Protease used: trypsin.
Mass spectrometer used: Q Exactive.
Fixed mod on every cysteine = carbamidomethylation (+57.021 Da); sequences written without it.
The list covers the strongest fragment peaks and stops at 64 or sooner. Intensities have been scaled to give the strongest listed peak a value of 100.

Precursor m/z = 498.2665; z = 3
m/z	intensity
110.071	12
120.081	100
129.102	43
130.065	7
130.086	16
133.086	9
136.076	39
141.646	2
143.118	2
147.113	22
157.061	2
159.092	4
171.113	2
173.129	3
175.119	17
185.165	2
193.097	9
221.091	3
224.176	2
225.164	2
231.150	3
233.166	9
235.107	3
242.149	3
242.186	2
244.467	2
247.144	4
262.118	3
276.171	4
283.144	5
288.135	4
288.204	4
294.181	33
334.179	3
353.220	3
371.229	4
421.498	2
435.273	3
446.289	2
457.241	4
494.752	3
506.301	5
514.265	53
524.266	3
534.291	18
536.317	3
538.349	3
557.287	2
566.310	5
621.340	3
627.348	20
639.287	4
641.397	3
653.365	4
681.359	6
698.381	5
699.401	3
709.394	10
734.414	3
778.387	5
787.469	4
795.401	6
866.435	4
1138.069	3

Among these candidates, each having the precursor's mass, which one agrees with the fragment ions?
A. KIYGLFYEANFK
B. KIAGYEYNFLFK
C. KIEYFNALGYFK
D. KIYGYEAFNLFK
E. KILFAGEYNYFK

Best fit: C
The b and y ion matches total 3 for A, 3 for B, 12 for C, 3 for D and 4 for E.

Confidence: confident
Fragment ions: 147.113 y1, 294.181 y2, 457.241 y3, 514.265 y4, 627.348 y5, 698.381 y6, 242.186 b2, 371.229 b3, 534.291 b4, 681.359 b5, 795.401 b6, 866.435 b7, 129.102 y1-H2O, 130.086 y1-NH3, 276.171 y2-H2O, 224.176 b2-H2O, 353.220 b3-H2O, 653.365 a5, 143.118 int(LG-CO), 171.113 int(LG), 193.097 int(GY-CO), 221.091 int(GY), 242.149 int(ALG), 262.118 int(FN), 120.081 imm. F, 136.076 imm. Y